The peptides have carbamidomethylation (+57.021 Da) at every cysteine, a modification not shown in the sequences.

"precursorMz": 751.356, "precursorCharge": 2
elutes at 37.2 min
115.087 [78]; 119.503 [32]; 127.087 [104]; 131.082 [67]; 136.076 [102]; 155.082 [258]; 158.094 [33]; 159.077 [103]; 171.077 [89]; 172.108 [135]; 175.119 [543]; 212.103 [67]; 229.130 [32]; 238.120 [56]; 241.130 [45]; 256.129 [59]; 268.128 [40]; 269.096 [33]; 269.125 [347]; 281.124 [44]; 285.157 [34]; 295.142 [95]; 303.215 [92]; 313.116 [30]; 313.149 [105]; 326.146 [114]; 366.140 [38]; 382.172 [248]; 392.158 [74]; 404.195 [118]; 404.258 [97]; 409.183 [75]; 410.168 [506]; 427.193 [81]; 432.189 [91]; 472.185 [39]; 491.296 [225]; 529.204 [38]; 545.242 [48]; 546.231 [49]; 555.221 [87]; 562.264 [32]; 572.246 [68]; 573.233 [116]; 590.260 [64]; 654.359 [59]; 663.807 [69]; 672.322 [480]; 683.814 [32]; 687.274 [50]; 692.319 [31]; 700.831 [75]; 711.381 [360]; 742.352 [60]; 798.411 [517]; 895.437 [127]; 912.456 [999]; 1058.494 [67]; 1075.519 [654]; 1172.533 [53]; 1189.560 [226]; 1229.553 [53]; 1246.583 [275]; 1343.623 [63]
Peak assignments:
| m/z | ion |
|---|---|
| 175.119 | y1 |
| 303.215 | y2 |
| 404.258 | y3 |
| 491.296 | y4 |
| 654.359 | y5 |
| 711.381 | y6 |
| 798.411 | y7 |
| 912.456 | y8 |
| 1075.519 | y9 |
| 1189.560 | y10 |
| 1246.583 | y11 |
| 672.322 | y12 2+ |
| 700.831 | y13 2+ |
| 159.077 | b2 |
| 256.129 | b3 |
| 313.149 | b4 |
| 427.193 | b5 |
| 590.260 | b6 |
| 158.094 | y1-NH3 |
| 895.437 | y8-NH3 |
| 1058.494 | y9-NH3 |
| 1172.533 | y10-NH3 |
| 1229.553 | y11-NH3 |
| 663.807 | y12-NH3 2+ |
| 692.319 | y13-NH3 2+ |
| 238.120 | b3-H2O |
| 295.142 | b4-H2O |
| 409.183 | b5-H2O |
| 410.168 | b5-NH3 |
| 572.246 | b6-H2O |
| 573.233 | b6-NH3 |
| 687.274 | b7-NH3 |
| 131.082 | a2 |
| 285.157 | a4 |
| 562.264 | a6 |
| 742.352 | precursor-H2O 2+ |
| 127.087 | internal GP-CO |
| 155.082 | internal GP |
| 212.103 | internal GPG |
| 269.125 | internal PGN |
| 326.146 | internal GPGN |
| 392.158 | internal NYN |
| 432.189 | internal PGNY |
| 546.231 | internal PGNYN |
| 136.076 | Imm-Y |
Proposed peptide: TGPGNYNSGYSTKR [99%]
Elemental formula: C63H96N20O23
Monoisotopic mass: 1500.6957 Da
Matched intensity: 86%
Organism: Leishmania tarentolae
Neutral mass: 1500.697 Da
Order not fixed by the main ion series: none

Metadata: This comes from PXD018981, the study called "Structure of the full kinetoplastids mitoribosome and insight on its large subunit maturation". Organisms in this study: Leishmania tarentolae and Trypanosoma cruzi cruzi. Digested with trypsin. Acquired on Q Exactive with HCD.